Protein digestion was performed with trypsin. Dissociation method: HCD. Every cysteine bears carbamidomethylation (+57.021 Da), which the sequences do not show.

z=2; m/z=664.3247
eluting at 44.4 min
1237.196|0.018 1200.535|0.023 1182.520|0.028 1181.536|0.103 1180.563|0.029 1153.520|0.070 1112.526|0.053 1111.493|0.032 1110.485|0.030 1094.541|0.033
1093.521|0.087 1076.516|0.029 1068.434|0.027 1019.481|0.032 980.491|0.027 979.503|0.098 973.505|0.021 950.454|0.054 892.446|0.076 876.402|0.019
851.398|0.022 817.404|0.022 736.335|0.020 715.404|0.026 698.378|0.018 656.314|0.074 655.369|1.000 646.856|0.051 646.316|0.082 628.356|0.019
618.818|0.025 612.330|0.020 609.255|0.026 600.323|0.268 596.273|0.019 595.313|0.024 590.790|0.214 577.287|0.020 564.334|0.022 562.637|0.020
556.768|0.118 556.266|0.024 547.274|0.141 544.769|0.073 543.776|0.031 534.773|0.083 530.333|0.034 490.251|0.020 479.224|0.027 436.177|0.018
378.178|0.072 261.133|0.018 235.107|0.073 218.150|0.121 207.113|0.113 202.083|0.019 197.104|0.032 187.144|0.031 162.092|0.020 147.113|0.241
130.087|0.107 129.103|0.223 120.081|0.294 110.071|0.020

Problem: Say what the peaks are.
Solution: y1 +K at 147.113 | y2 +A at 218.150 | y3 +C at 378.178 | y4 +T at 479.224 | y9 at 979.503 | y9++ at 490.251 | y10 +N at 1093.521 | y10++ at 547.274 | y11 +S at 1180.563 | y11++ at 590.790 | b2 +FS at 235.107 | b4 +NS at 436.177 | b7 +GSR at 736.335 | b9 +IT at 950.454 | b10 +C at 1110.485 | b11 +A at 1181.536 | y1-H2O at 129.103 | y1-NH3 at 130.087 | y10-NH3 at 1076.516 | a2 at 207.113 | imm F at 120.081 | b10 13C at 1111.493

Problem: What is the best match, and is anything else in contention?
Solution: FSNSGSRITCAK
ID confidence: very high, 99%

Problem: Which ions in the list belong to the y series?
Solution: y1, y2, y3, y4, y9, y10 and y11.

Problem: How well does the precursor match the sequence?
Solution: The error is -0.1 ppm, given a calculated m/z of 664.3248.

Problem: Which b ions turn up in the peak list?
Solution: b2, b4, b7, b9, b10 and b11.

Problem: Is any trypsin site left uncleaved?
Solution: 1 missed: after R7.